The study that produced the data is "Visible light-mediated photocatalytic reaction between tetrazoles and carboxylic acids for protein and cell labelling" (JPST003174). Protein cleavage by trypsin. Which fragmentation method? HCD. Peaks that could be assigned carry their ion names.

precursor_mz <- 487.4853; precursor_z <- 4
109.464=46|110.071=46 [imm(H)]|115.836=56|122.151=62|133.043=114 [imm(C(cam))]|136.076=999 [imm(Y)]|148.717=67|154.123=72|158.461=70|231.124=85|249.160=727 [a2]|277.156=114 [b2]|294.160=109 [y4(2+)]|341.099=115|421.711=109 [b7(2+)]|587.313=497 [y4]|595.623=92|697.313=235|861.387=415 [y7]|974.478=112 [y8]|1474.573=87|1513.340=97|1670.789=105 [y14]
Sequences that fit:
  YIADKHNMLGGC[Carbamidomethyl]PK[Carboxymethyl]ER: 35%
  another sequence or form: 65%
Neutral mass: 1945.912 Da